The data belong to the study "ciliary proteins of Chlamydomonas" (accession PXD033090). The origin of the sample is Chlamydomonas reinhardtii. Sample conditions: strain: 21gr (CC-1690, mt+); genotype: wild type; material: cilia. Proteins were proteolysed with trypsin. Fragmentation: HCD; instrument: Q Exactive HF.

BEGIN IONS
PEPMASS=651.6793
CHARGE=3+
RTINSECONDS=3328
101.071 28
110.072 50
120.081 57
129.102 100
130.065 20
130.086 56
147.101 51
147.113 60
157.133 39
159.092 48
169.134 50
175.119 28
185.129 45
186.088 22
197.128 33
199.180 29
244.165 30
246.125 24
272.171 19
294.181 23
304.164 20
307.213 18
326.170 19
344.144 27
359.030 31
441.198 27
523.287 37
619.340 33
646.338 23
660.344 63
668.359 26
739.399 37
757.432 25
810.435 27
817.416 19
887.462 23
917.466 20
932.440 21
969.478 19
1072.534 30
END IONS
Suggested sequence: KPVEDVAAAGQNLHGATFK
Est. probability: 99%
Modified residues: none
Formula: C86H137N25O27
Precursor mass error: +2.3 ppm
Intensity explained: 50%
Source protein: Uncharacterized protein (CHLRE_14g612250v5, A0A2K3CXB9)
Protein positions: 259-277
Neutral mass: 1952.016 Da
Assignments: 147.113 [y1]; 294.181 [y2]; 523.287 [y5]; 660.344 [y6]; 887.462 [y8]; 668.359 [b6]; 739.399 [b7]; 810.435 [b8]; 129.102 [y1-H2O]; 130.086 [y1-NH3]; 307.213 [b3-H2O]; 326.170 [b6-NH3++]; 344.144 [internal VED]; 441.198 [internal PVED]; 101.071 [Imm-Q]; 110.072 [Imm-H]; 120.081 [Imm-F]